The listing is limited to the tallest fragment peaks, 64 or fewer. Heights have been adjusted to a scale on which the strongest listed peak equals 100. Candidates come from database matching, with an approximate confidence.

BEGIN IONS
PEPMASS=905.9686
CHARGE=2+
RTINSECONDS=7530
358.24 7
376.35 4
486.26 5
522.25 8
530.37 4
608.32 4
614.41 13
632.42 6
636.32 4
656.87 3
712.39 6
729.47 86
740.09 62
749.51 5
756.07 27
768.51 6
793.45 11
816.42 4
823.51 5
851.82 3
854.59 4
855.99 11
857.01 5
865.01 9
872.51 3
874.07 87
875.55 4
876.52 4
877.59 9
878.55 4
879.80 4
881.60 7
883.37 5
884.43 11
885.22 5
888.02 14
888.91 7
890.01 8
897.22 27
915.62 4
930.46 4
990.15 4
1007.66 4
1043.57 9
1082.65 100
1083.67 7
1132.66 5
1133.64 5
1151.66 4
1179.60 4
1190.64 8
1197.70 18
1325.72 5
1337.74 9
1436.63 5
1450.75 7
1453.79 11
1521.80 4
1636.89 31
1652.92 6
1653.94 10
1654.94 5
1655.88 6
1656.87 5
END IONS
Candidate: (tmt)-QQQN(deam)SNIFFLADR
Estimated probability: 0.99
Mods: a TMT 6/10/11-plex tag on the N-terminus and deamidation on N4
Calculated mass: 1809.9213 Da
Protein match: ASNSD1 upstream open reading frame protein (ASDURF, L0R819)
Position in protein: 53-65
Taxon: Homo sapiens
Residues whose order the peaks leave open: none
Annotation:
1082.65 → y9
729.47 → b4
1636.89 → b12
897.22 → precursor-H2O²⁺
1197.70 → y10
614.41 → b3
1453.79 → y12
1043.57 → b7
1337.74 → b9
1190.64 → b8
1450.75 → b10
358.24 → b1
881.60 → y7
1083.67 → y9 M+1
712.39 → b4-NH3
768.51 → y6
486.26 → b2
1325.72 → y11
930.46 → b6
1179.60 → y10-H2O
816.42 → b5
1521.80 → b11

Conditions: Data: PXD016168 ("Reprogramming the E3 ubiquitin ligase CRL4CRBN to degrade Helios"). Source species: Homo sapiens. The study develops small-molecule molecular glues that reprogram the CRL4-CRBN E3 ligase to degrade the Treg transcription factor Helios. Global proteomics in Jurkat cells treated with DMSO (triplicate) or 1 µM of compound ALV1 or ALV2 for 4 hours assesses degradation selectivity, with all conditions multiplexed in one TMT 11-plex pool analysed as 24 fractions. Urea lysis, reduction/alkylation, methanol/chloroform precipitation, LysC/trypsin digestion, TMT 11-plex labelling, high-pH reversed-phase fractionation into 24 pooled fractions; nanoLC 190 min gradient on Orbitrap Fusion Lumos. The sample: run type: fraction series; strain: Jurkat; material: cells; health: T-cell acute lymphoblastic leukemia cell line; time: 4 hours; tmt channels: vehicle (DMSO) x3, ALV1 1 µM, ALV2 1 µM; fraction: 17. Digest: trypsin. Instrument used: Orbitrap Fusion Lumos. Fragmentation used: CID. MS2 resolution: low (0.5 m/z tolerance).